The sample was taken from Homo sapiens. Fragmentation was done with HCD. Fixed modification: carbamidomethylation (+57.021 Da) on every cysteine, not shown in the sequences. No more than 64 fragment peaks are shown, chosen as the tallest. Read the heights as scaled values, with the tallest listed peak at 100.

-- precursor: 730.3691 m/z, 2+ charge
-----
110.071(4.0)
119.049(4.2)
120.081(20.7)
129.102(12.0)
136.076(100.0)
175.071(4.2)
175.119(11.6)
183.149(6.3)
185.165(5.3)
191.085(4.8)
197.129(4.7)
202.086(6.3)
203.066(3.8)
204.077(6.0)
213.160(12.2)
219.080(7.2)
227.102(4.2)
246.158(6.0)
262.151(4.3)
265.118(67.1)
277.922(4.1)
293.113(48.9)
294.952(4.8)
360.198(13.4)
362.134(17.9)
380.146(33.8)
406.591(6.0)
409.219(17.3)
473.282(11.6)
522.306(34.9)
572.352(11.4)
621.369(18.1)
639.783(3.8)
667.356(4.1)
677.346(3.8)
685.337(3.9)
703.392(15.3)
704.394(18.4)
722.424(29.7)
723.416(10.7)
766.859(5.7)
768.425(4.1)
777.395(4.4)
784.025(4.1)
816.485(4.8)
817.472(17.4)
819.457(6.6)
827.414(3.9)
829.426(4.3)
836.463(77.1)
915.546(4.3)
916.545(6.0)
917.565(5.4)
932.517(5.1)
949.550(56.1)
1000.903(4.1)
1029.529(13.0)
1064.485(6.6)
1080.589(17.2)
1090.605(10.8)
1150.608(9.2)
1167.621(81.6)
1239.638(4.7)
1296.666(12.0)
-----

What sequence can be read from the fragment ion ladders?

Given a precursor m/z of 730.3691 and a charge of 2+, the neutral mass equals 1458.724 Da.

From a start of water plus a proton (19.018), the y ions read from the C-terminal end:
y1 175.119: +156.101 = R
y2 246.158: +71.039 = A
y3 409.219: +163.061 = Y
y4 522.306: +113.087 = L/I
y5 621.369: +99.063 = V
y6 722.424: +101.055 = T
y7 836.463: +114.039 = N
y8 949.550: +113.087 = L/I
y9 1080.589: +131.039 = M
y10 1167.621: +87.032 = S
y11 1296.666: +129.045 = E
Subtract the last y ion from the whole peptide (MH+): 163.06 = Y

Take a proton (1.007) as the start and read the b series from the N-terminus:
b2 293.113: +292.106 = perhaps E + Y (order unknown)
b3 380.146: +87.033 = S

The peptide YESMLNTVLYAR is the match, with a theoretical mass of 1458.718 Da. The ladders do not distinguish L from I.

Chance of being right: 0.99
Peak identities: {"136.08": "immonium Y", "175.12": "y1", "185.17": "int(VL-CO)", "191.09": "int(SM-CO)", "213.16": "int(VL)", "219.08": "int(SM)", "246.16": "y2", "265.12": "a2", "293.11": "b2", "362.13": "b3-H2O", "380.15": "b3", "409.22": "y3", "522.31": "y4", "621.37": "y5", "722.42": "y6", "836.46": "y7", "932.52": "y8-NH3", "949.55": "y8", "1080.59": "y9", "1150.61": "y10-NH3", "1167.62": "y10", "1296.67": "y11"}